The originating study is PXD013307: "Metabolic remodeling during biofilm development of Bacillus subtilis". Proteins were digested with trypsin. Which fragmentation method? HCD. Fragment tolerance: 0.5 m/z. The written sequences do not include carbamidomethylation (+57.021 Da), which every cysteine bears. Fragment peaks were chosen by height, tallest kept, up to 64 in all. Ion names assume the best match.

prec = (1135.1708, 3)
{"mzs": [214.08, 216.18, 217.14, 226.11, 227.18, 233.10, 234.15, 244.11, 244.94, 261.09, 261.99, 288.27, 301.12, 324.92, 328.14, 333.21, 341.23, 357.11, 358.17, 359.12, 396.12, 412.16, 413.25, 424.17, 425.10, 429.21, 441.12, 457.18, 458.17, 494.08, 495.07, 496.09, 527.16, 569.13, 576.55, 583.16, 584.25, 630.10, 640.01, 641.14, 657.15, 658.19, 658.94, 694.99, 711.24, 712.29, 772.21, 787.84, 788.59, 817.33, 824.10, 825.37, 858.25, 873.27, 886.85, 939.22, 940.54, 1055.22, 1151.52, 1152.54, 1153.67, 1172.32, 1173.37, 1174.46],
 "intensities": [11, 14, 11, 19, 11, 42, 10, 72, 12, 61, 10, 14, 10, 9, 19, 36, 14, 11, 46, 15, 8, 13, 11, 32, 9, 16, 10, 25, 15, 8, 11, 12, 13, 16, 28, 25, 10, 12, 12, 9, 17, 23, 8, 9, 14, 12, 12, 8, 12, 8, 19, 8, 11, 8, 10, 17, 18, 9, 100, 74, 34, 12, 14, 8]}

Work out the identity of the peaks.
333.21 y(2), 496.09 y(3), 583.16 y(4), 711.24 y(5), 787.84 y(12) 2+, 244.11 b(2), 358.17 b(3), 457.18 b(4), 226.11 b(2)-H2O, 527.16 b(5)-NH3, 429.21 a(4), 576.55 y(9) 2+ or b(10) 2+, 1151.52 y(9) or b(10), 359.12 b(3) iso1, 584.25 y(4) iso1

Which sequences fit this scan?
NENVSNPMQHYDLSEAPYYPDDLQSYWK 99%